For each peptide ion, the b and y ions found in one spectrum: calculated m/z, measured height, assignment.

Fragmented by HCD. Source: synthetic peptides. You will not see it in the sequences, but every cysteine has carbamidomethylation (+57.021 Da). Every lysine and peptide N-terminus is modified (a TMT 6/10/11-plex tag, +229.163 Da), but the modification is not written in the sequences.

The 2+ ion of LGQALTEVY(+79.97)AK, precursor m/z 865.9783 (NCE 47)
343.254 / 62 b1
376.276 / 61 y1
400.276 / 54 b2
447.313 / 32 y2
528.334 / 100 b3
599.371 / 64 b4
690.343 / 11 y3
712.456 / 31 b5
789.411 / 6 y4
813.503 / 16 b6
942.546 / 21 b7
1041.614 / 8 b8

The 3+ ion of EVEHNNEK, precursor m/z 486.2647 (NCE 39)
359.213 / 19 b1
362.695 / 41 b4^2+
376.276 / 34 y1
419.716 / 36 b5^2+
435.735 / 4 y5^2+
458.281 / 26 b2
476.738 / 7 b6^2+
505.318 / 23 y2
541.259 / 3 b7^2+
587.324 / 100 b3
619.361 / 29 y3
724.383 / 11 b4
733.404 / 21 y4

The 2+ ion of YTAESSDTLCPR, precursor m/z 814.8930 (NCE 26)
175.119 / 16 y1
272.172 / 20 y2
393.234 / 46 b1
494.281 / 20 b2
565.318 / 9 b3
646.334 / 100 y5
694.361 / 26 b4
848.393 / 8 y7
935.425 / 30 y8
983.452 / 94 b7
1064.468 / 12 y9
1084.500 / 16 b8
1135.505 / 26 y10
1197.584 / 14 b9
1236.552 / 40 y11
1357.614 / 25 b10

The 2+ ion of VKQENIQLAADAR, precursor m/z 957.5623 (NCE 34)
175.119 / 12 y1
246.156 / 100 y2
329.239 / 8 b1
361.183 / 3 y3
432.220 / 2 y4
503.257 / 3 y5
585.866 / 3 b6^2+
616.341 / 3 y6
649.895 / 10 b7^2+
686.497 / 6 b2
706.437 / 7 b8^2+
741.956 / 6 b9^2+
744.400 / 2 y7
777.474 / 2 b10^2+
793.447 / 5 y12^2+
814.555 / 3 b3
834.988 / 6 b11^2+
857.484 / 2 y8
870.506 / 3 b12^2+
943.598 / 4 b4
971.527 / 4 y9
1057.641 / 4 b5
1100.569 / 2 y10
1170.725 / 2 b6
1228.628 / 2 y11
1298.783 / 3 b7
1411.867 / 1 b8
1585.886 / 1 y12
1668.969 / 6 b11

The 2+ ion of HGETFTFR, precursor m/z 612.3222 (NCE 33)
175.119 / 88 y1
322.187 / 11 y2
327.674 / 8 b4^2+
367.229 / 61 b1
401.208 / 11 b5^2+
423.235 / 8 y3
424.251 / 11 b2
451.732 / 21 b6^2+
553.293 / 50 b3
654.341 / 32 b4
671.351 / 45 y5
800.394 / 10 y6
801.409 / 35 b5
857.415 / 100 y7
902.457 / 38 b6
1049.525 / 27 b7